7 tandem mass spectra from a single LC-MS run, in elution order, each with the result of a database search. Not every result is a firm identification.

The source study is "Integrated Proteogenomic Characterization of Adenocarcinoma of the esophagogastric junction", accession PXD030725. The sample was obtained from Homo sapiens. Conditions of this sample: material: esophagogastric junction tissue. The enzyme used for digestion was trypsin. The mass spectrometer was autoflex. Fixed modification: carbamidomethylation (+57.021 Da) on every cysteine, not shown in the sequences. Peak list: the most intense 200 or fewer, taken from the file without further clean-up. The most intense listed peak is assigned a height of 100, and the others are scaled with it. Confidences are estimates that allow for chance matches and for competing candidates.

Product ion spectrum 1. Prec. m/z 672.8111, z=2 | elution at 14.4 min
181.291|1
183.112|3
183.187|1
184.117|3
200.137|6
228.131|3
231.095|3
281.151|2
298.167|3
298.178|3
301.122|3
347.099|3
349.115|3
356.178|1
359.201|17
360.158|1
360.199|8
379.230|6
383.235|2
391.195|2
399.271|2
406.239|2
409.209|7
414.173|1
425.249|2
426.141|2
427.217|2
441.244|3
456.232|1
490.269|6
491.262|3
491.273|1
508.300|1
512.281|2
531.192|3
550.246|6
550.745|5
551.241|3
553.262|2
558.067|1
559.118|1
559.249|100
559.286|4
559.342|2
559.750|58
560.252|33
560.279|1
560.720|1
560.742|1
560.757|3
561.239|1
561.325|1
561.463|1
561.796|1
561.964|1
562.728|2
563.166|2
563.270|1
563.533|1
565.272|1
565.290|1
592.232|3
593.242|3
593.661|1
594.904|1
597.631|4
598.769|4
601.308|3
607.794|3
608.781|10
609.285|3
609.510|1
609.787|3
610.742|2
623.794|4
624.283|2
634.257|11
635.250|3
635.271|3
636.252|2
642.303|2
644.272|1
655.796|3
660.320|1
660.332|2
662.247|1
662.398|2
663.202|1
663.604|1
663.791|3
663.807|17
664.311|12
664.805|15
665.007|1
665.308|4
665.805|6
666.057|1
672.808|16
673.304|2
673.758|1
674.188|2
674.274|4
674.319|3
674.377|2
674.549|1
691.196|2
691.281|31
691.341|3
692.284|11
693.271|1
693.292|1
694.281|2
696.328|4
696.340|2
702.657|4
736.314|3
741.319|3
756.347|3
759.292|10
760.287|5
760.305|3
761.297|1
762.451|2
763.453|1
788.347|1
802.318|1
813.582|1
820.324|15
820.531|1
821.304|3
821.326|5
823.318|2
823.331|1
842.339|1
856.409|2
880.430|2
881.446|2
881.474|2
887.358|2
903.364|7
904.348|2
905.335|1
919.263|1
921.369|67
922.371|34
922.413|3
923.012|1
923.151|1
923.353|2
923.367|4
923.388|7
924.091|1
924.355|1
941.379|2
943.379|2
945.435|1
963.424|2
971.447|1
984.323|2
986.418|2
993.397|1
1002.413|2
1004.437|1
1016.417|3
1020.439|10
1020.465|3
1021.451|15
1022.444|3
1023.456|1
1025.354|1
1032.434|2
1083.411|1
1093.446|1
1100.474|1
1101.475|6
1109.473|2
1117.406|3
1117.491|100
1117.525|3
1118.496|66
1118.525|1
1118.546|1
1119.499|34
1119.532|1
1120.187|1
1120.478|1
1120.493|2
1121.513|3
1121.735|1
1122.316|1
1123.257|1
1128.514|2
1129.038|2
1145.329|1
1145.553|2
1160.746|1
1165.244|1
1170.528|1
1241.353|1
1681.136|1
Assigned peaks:
y3 +PSR 359.201
y5 +CD 634.257
y6 +G 691.281
y7 +E 820.324
y8 +T 921.369
y9 +V 1020.439
y10 +P 1117.491
y10^2+ 559.249
y11^2+ +V 608.781
b2 +QV 228.131
b9 986.418
y7-H2O 802.318
y8-H2O 903.364
y8-NH3 904.348
y9-H2O 1002.413
y10-NH3 1100.474
y10-H2O^2+ 550.246
b4-H2O 406.239
a2 200.137
precursor-H2O^2+ 663.807
precursor^2+ 672.808
int TE 231.095
int EGC 347.099
int PVTE 427.217
int PVTEGC 644.272
y10-H2O^2+ 13C 550.745
y10^2+ 13C 559.750
y10^2+ 13C2 560.252
y11^2+ 13C 609.285
y11^2+ 13C2 609.787
precursor-H2O^2+ 13C 664.311
precursor^2+ 13C 673.304
y6 13C 692.284
y6 13C2 693.292
y7 13C 821.326
y8 13C 922.371
y10 13C 1118.496
y10 13C2 1119.499
Suggested sequence: QVPVTEGCDPSR, 99%
Calculated monoisotopic mass: 1343.6140 Da
Backbone bonds with an ion: 8 of 11

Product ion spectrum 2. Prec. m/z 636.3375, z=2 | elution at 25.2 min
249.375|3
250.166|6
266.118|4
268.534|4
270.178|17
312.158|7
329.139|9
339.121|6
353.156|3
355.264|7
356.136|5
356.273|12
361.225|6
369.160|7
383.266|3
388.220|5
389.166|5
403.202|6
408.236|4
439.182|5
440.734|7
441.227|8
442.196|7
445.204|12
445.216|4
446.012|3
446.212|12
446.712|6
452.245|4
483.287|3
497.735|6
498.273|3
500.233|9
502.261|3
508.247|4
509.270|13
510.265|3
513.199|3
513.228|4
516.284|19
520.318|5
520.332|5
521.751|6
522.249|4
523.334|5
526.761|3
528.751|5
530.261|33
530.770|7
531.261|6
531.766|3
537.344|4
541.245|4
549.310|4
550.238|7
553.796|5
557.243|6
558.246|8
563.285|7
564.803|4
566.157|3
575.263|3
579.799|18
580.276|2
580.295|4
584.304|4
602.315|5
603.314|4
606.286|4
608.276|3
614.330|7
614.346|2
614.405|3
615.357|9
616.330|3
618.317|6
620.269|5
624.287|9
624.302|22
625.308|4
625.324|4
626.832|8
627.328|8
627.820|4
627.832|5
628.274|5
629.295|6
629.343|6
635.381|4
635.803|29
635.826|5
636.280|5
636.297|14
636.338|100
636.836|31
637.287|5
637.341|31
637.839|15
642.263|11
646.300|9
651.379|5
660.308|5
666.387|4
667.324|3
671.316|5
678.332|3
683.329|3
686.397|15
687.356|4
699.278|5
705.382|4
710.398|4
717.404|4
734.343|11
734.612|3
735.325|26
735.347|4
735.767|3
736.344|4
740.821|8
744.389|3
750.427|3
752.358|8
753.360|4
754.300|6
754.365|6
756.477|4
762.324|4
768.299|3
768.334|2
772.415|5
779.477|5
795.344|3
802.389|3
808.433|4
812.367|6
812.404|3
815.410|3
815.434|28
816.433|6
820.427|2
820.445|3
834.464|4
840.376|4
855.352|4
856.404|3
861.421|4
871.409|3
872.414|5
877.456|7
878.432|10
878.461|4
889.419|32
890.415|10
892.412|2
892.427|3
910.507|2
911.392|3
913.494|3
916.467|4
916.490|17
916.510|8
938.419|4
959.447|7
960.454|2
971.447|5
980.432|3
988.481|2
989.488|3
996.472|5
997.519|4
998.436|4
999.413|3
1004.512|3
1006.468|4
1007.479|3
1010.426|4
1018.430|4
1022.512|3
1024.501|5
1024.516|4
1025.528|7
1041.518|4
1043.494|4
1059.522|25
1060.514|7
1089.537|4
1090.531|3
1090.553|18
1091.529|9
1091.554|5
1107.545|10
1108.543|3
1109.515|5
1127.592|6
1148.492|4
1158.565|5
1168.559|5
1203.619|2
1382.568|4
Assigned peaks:
y4 452.245
y5 +G 509.270
y6 +N(+0.98) 624.302
y7 +Q 752.358
y8 +H 889.419
y8^2+ 445.204
y10 +GI 1059.522
y10^2+ 530.261
y11 +V 1158.565
y11^2+ 579.799
b3 +LVG 270.178
b4 +I 383.266
b5 +H 520.318
b8 +QN(+0.98)G 820.427
b9 +G 877.456
b10 +F 1024.516
b11^2+ +T 563.285
y6-H2O 606.286
y7-H2O 734.343
y7-NH3 735.325
y8-H2O 871.409
y10-H2O 1041.518
y10-NH3^2+ 521.751
b11-H2O 1107.545
precursor-H2O^2+ 627.328
precursor-NH3^2+ 627.820
precursor^2+ 636.338
y10-NH3^2+ 13C 522.249
y11^2+ 13C 580.295
y6 13C 625.308
precursor-H2O^2+ 13C 627.832
precursor^2+ 13C 636.836
precursor^2+ 13C2 637.341
precursor^2+ 13C3 637.839
y7-H2O 13C 735.347
y7 13C 753.360
b9 13C 878.461
y8 13C 890.415
b11-H2O 13C 1108.543
Suggested sequence: LVGIHQN(+0.98)GGFTK, 99%
Calculated monoisotopic mass: 1270.6670 Da
Backbone bonds with an ion: 11 of 11

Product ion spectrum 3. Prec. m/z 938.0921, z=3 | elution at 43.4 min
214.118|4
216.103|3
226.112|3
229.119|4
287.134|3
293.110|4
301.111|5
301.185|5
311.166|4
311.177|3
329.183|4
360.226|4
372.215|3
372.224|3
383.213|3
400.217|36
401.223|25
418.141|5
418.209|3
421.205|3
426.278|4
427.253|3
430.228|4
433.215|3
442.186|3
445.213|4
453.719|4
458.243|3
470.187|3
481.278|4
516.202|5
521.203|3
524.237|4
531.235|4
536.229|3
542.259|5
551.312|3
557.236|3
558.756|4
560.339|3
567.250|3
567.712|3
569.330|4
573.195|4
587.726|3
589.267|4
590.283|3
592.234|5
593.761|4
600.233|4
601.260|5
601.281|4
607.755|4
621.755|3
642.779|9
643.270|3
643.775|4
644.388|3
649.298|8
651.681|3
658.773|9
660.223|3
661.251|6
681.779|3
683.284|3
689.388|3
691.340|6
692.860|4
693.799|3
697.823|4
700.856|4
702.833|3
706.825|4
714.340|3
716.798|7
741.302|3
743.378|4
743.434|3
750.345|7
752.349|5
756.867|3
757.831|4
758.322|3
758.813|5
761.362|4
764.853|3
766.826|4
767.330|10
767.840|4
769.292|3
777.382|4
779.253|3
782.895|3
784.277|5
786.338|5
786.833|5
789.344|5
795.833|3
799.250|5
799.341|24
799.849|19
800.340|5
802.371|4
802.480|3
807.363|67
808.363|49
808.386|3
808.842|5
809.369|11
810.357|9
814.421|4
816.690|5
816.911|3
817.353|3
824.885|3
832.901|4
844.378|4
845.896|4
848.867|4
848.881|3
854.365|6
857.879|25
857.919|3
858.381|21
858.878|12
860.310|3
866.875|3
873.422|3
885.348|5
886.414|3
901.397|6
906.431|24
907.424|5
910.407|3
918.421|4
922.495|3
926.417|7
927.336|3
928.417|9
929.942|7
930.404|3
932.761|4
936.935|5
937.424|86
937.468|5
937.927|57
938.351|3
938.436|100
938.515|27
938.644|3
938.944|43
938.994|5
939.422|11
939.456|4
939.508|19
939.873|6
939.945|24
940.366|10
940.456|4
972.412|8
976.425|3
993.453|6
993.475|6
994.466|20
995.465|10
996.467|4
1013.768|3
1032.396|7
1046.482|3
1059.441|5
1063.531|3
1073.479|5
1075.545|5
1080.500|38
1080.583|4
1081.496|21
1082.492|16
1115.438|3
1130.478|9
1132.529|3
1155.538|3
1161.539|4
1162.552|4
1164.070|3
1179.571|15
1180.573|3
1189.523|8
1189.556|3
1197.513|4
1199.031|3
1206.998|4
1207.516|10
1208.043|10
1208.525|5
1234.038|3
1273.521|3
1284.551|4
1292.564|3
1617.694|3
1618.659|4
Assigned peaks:
y6 649.298
y7 +T 750.345
y8 +G 807.363
y9 +V 906.431
y9^2+ 453.719
y10 +S 993.475
y11 +S 1080.500
y12 +V 1179.571
y12^2+ 590.283
y14^2+ +TT 691.340
b4 329.183
b5 +A 400.217
b10 972.412
b11 +S 1059.441
b12 +A 1130.478
y8-H2O 789.344
y9-NH3^2+ 445.213
y10-NH3 976.425
y12-H2O 1161.539
y12-NH3 1162.552
y17-H2O^2+ 832.901
y25-NH3^2+ 1234.038
b4-H2O 311.166
b14-H2O 1284.551
a4 301.185
a5 372.224
int PDCEA 573.195
y8 13C 808.363
y8 13C2 809.369
y11 13C 1081.496
y11 13C2 1082.492
y12 13C 1180.573
Suggested sequence: SAGLAPDCEASATAETTVSSVGTCE(+14.02)AAGK, 15%; else SAGLAPDCEASATAETTVSSVGTCEAAGK(+14.02), 10%

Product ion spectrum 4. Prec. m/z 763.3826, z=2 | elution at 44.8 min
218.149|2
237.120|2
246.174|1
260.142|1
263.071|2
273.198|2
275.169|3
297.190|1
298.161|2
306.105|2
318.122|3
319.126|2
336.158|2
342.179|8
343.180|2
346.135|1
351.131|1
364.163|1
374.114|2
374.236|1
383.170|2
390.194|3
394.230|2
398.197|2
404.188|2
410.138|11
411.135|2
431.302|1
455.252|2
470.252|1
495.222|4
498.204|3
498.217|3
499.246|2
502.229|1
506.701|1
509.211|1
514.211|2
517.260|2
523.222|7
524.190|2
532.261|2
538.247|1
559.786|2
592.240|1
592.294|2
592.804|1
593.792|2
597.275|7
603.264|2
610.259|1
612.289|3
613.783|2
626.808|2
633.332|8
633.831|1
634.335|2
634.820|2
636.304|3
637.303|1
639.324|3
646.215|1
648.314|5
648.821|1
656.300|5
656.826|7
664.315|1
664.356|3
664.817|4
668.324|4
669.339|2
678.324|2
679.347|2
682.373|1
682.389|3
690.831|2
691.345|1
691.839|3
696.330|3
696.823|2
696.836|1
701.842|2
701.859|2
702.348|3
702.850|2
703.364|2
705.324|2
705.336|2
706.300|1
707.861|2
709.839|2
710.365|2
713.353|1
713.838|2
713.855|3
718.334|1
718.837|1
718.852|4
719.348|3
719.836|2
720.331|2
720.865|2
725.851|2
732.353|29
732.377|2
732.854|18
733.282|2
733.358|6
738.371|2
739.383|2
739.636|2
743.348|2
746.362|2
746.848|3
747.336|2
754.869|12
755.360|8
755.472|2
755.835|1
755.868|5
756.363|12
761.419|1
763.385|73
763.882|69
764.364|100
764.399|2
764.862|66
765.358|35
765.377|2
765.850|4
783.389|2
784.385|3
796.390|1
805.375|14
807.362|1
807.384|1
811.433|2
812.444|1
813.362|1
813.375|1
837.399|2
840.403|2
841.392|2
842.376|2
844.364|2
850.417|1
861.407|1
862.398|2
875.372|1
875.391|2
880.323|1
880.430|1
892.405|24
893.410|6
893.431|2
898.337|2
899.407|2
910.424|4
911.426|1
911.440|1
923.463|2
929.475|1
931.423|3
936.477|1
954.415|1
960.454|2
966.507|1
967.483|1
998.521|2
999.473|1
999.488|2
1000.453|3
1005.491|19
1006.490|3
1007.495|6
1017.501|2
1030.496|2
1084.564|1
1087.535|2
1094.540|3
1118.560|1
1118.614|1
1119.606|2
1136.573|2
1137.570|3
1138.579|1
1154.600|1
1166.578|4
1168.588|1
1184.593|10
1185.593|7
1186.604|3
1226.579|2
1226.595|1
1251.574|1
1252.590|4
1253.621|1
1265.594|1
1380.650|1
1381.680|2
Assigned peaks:
y6 668.324
y8 +GA 796.390
y9 +P 893.431
y11 +PP 1087.535
y12 +P 1184.593
y12^2+ 592.804
b3 +PFP 342.179
b6 +PPP 633.332
b11 1136.573
y12-H2O 1166.578
b11-H2O 1118.560
precursor-NH3^2+ 754.869
precursor^2+ 763.385
b3 13C 343.180
b6 13C 634.335
precursor^2+ 13C 763.882
y12 13C 1185.593
y12 13C2 1186.604
Suggested sequence: PFPPPPPGAMFGASR, 55%

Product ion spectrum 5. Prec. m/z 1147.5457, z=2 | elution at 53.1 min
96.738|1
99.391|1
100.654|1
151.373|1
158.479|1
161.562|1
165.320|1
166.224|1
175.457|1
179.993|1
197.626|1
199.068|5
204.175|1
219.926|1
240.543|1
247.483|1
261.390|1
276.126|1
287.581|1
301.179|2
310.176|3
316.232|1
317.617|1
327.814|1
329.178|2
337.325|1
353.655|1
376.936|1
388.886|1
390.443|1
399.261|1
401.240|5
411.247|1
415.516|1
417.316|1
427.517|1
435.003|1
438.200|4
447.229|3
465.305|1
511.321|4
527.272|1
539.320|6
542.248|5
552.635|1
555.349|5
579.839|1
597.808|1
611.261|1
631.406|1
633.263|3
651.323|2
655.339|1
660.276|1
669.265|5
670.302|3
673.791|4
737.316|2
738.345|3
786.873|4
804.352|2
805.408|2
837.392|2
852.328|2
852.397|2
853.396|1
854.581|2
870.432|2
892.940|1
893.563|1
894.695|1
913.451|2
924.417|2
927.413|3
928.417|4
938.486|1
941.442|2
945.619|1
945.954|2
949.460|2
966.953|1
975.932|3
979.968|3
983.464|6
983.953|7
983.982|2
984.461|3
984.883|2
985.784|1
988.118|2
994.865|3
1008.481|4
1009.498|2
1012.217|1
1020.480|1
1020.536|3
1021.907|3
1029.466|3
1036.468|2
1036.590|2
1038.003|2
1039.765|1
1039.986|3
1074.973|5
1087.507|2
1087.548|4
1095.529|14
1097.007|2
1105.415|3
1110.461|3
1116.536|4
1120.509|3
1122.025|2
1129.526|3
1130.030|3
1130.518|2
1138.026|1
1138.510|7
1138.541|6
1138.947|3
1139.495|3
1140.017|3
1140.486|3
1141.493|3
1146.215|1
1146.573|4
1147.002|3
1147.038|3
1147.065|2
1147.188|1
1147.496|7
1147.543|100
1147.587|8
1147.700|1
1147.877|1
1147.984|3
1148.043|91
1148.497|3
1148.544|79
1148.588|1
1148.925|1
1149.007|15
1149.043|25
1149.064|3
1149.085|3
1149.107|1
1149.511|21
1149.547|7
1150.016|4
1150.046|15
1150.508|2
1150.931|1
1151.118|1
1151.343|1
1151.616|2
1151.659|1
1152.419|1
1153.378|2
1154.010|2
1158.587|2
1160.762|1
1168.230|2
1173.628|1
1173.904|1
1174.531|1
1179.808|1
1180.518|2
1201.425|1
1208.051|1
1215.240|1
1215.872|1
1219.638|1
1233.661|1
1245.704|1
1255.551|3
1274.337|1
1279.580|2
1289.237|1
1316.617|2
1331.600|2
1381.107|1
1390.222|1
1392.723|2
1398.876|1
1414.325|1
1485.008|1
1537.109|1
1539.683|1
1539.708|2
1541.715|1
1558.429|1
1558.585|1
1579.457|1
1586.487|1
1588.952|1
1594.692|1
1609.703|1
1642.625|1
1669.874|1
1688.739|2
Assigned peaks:
y2 +YK 310.176
y3 +H 447.229
y5 +YQ 738.345
y6 +N 852.397
y12 1539.683
y16^2+ 983.464
y17^2+ +L 1039.986
b3 +SQL 329.178
b5 +PL 539.320
b8 +ESD 870.432
b9 +A 941.442
y13-NH3 1609.703
y18-NH3^2+ 1095.529
b2-NH3 199.068
b6-NH3 651.323
b9-NH3 924.417
b14-NH3 1539.708
b17-H2O^2+ 983.953
a5 511.321
precursor-H2O^2+ 1138.541
precursor^2+ 1147.543
y6 13C 853.396
b17-H2O^2+ 13C 984.461
Suggested sequence: SQLPLESDAVECLNYQHYK, 99%
Calculated monoisotopic mass: 2293.0685 Da
Backbone bonds with an ion: 10 of 18

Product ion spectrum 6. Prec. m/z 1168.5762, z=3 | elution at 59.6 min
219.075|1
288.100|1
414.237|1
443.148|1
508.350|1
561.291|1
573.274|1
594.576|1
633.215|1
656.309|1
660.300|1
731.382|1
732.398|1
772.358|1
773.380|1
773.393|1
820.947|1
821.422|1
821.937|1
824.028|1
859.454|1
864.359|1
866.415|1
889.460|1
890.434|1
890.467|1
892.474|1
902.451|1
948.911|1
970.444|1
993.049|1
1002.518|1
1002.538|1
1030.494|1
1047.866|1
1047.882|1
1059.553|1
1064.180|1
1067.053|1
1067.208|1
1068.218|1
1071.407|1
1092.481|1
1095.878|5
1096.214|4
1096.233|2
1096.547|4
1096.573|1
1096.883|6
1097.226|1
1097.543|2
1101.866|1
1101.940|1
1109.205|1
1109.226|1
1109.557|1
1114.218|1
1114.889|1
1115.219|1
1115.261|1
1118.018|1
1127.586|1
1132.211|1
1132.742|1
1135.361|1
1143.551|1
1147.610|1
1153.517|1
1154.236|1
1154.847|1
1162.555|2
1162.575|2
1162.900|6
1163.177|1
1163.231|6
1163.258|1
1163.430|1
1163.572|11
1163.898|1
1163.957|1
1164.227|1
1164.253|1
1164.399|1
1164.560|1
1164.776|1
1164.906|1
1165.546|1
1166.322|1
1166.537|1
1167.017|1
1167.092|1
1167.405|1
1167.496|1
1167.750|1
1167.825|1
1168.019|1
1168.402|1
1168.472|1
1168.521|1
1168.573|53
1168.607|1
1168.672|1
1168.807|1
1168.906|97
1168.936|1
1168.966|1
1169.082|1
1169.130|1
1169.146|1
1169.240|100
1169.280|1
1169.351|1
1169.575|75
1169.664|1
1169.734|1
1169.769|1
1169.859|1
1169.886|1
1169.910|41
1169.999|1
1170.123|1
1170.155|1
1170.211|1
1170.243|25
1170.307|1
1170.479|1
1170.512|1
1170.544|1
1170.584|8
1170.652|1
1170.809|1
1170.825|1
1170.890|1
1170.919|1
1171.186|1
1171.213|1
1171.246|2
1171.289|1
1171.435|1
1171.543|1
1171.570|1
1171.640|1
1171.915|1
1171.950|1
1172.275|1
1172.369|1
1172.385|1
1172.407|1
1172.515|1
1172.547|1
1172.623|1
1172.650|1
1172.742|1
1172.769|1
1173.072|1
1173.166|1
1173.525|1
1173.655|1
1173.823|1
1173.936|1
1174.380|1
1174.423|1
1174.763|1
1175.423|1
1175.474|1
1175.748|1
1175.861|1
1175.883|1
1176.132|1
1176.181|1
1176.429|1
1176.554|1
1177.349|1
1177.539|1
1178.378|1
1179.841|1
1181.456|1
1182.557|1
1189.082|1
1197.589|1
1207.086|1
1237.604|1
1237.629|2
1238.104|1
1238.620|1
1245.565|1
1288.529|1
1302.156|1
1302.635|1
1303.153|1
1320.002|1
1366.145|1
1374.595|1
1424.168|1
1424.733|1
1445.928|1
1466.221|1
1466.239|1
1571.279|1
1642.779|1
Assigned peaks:
y5 561.291
y7 +AV 731.382
y9 +GA 859.454
y16^2+ 820.947
y17^2+ +H 889.460
y23^2+ 1237.629
y24^2+ +E 1302.156
y25^2+ +Q 1366.145
y27^2+ +SL 1466.221
y29^2+ +PL 1571.279
y29^3+ 1047.866
b5 573.274
b6 +S 660.300
b7 +L 773.380
b9 +QE 1030.494
b2-H2O 288.100
b21-NH3^2+ 1197.589
precursor-H2O^3+ 1162.575
precursor-NH3^3+ 1162.900
precursor^3+ 1168.573
precursor-NH3^3+ 13C 1163.231
precursor-NH3^3+ 13C2 1163.572
precursor-NH3^3+ 13C3 1163.898
Suggested sequence: W(+31.99)SGPLSLQEVDEQPQHPLHVTYAGAAVDELGK, 40%

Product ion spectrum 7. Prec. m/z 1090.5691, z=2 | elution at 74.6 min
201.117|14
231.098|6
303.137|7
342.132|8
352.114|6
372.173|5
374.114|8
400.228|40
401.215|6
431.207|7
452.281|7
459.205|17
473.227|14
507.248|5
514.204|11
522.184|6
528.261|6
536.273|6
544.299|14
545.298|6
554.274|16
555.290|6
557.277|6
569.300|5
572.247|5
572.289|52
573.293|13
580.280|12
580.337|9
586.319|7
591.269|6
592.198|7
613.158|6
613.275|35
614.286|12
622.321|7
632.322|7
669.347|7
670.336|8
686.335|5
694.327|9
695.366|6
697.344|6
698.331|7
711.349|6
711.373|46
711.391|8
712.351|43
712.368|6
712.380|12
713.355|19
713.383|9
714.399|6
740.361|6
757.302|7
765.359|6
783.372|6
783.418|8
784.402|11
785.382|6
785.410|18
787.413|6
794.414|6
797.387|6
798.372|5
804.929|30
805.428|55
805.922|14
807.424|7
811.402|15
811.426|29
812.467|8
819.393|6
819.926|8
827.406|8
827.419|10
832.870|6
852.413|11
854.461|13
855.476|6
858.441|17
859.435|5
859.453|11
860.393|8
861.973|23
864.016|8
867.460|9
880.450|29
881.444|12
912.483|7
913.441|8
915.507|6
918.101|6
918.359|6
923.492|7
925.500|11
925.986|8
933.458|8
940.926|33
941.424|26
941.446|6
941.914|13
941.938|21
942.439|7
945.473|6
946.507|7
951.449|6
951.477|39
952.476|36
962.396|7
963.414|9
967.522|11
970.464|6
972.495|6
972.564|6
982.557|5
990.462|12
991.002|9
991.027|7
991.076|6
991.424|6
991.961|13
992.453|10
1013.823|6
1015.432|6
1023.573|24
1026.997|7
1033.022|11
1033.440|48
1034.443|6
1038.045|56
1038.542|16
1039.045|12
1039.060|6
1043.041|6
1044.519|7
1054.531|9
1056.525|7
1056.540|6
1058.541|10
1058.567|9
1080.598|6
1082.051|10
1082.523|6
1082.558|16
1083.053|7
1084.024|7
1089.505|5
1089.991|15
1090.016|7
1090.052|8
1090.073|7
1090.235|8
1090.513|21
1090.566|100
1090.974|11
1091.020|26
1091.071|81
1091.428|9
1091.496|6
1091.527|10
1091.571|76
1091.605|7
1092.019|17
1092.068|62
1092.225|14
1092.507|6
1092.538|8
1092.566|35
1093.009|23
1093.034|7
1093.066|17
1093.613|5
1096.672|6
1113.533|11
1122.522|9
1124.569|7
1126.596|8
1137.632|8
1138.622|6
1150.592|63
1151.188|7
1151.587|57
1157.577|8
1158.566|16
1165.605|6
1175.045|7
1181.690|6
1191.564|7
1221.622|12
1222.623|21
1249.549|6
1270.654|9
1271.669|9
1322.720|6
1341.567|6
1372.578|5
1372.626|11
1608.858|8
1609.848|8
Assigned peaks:
y3 +PQR 400.228
y6 +PVD 711.373
y7 +F 858.441
y8 +N 972.495
y10 +NA 1157.577
y11 +I 1270.654
y14 +PQL 1608.858
y14^2+ 804.929
y16^2+ +EL 925.986
b4 459.205
b5 +L 572.289
b6 +P 669.347
b9 +QLI 1023.573
b10 +N 1137.632
b12 +AN 1322.720
b5-H2O 554.274
a5 544.299
precursor-NH3^2+ 1082.051
precursor^2+ 1090.566
int TEEL 473.227
a5 13C 545.298
b5 13C 573.293
y14^2+ 13C 805.428
y14^2+ 13C2 805.922
precursor-NH3^2+ 13C 1082.558
precursor-NH3^2+ 13C2 1083.053
precursor^2+ 13C 1091.071
y11 13C 1271.669
y14 13C 1609.848
Suggested sequence: VTEELPQLINANFPVDPQR, 99%
Calculated monoisotopic mass: 2179.1273 Da
Backbone bonds with an ion: 11 of 18